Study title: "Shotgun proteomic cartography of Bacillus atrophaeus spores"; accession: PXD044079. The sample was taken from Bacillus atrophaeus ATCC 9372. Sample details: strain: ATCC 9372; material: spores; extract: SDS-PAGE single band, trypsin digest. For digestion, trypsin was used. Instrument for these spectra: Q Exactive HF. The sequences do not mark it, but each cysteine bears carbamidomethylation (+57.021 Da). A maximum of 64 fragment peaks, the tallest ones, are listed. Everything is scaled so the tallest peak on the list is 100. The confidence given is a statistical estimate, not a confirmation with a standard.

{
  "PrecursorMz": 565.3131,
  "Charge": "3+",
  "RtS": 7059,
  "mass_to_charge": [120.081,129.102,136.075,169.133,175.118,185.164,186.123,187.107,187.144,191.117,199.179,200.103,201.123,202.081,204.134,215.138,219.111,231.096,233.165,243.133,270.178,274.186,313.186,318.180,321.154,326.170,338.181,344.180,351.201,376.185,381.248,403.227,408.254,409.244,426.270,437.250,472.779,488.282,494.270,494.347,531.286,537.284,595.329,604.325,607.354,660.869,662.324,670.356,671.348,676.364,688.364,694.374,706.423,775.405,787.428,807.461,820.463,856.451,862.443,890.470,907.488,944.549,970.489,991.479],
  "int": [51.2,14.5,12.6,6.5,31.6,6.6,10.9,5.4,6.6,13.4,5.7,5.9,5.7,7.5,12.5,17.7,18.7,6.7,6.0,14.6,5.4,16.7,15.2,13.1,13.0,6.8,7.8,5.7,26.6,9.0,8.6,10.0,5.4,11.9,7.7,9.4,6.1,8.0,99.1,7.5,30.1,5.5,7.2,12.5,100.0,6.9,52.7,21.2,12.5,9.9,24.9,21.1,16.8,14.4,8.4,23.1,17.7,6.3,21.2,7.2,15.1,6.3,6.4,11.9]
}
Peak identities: y5+ at 607.354; y4+ at 494.270; immonium F at 120.081; y1+ at 175.118; b6+ at 688.364; b6-H2O+ at 670.356; y7+ at 820.463; y6+ at 706.423; b3+ at 313.186; y8+ at 907.488; y2-NH3+ at 321.154; immonium Y at 136.075; b4-NH3+ at 409.244; y3+ at 437.250; int. LFD at 376.185; b7+ at 787.428; y2+ at 338.181; b4+ at 426.270; int. SN at 202.081; y8-NH3+ at 890.470; b9-H2O+ at 970.489; b8-H2O+ at 856.451; b2+ at 200.103; int. VLG at 270.178; int. VS at 187.107
Top hit: QAILFDVSNVLGVYR
Confidence: 99%
Modified residues: none | Formula: C78H124N20O22